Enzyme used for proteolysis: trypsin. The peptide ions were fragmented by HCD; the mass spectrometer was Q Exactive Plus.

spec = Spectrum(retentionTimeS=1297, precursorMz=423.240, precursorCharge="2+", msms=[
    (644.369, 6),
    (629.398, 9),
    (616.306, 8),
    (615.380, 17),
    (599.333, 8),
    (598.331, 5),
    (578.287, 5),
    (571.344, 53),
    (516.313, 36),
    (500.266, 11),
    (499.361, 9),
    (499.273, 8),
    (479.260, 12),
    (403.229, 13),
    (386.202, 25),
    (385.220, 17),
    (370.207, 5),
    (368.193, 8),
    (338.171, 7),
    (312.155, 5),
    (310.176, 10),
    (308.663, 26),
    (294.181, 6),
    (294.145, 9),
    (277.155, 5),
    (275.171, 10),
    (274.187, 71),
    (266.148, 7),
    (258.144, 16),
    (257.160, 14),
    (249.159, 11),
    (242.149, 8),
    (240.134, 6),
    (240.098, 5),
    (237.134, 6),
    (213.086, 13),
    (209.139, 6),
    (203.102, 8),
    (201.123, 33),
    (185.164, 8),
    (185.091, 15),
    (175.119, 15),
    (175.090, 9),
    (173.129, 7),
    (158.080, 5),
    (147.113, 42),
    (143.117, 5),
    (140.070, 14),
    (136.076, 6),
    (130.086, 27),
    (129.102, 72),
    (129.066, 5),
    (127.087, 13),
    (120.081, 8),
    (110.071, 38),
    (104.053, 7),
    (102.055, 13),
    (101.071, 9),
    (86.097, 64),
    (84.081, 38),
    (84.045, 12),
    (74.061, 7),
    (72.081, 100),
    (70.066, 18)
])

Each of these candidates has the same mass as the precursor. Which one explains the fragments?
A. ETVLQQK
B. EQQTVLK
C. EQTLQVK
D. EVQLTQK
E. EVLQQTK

Choose A, ETVLQQK. Matched b and y ions stand at 5 for A, 1 for B, 1 for C, 2 for D and 2 for E.

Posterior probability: 99%
Marked peaks: imm. V 72.081 | y1-18 129.102 | imm. L/I 86.097 | y1 147.113 | imm. K-17 84.081 | y4 516.313 | y1-17 130.086 | y3-17 386.202 | y3-18 385.220 | y5 615.380 | y2-17 258.144 | y2-18 257.160 | b2-18 213.086 | a1 102.055 | y3 403.229 | imm. E-18 84.045 | y2 275.171 | imm. Q 101.071 | a2 203.102 | imm. T 74.061 | b3-18 312.155 | internal-LQQ 370.207